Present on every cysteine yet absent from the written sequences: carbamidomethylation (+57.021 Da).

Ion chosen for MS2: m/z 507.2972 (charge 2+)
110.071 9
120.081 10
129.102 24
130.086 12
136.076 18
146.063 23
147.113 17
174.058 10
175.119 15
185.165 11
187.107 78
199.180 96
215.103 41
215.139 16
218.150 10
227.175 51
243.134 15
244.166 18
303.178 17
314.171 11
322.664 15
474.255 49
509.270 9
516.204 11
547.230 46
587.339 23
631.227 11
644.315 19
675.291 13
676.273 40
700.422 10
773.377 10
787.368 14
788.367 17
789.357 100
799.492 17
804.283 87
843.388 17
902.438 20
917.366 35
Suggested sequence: DVVILPETK
Confidence: 0.99
Elemental formula: C46H80N10O15
Precursor error: -0.6 ppm
Intensity explained: 26%
Bond coverage: 5 of 8
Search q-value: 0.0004
Source protein: Microtubule-associated protein 4 (Map4, P27546)
Residues: 487-495
Annotated peaks:
110.071 9 ?
120.081 10 ?
129.102 24 y1-H2O
130.086 12 y1-NH3
136.076 18 ?
146.063 23 ?
147.113 17 y1
174.058 10 ?
175.119 15 ?
185.165 11 ?
187.107 78 a2
199.180 96 ?
215.103 41 b2
215.139 16 ?
218.150 10 ?
227.175 51 ?
243.134 15 ?
244.166 18 ?
303.178 17 ?
314.171 11 b3
322.664 15 ?
474.255 49 y4
509.270 9 ?
516.204 11 ?
547.230 46 ?
587.339 23 y5
631.227 11 ?
644.315 19 ?
675.291 13 ?
676.273 40 ?
700.422 10 y6
773.377 10 ?
787.368 14 ?
788.367 17 ?
789.357 100 ?
799.492 17 y7
804.283 87 ?
843.388 17 ?
902.438 20 ?
917.366 35 ?

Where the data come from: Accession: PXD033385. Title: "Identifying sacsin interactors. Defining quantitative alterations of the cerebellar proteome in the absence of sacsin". The study covers Homo sapiens and Mus musculus. The study asks what sacsin, the protein lost in the neurodegenerative ataxia ARSACS, does in neurons. Endogenous sacsin was immunoprecipitated from SH-SY5Y cells differentiated into neurons, with SACS knockout cells as the negative control, to find its interactors. Label-free proteomics compared cerebella of 5-month-old Sacs knockout and wild-type mice (3 each, each injected twice). Sample conditions: strain: C57BL/6; material: cerebellum; genotype: Sacs knockout; extract: whole tissue lysate (8 M urea); method: Orbitrap Exploris 480. Enzyme used for proteolysis: trypsin. The data were collected using HCD fragmentation.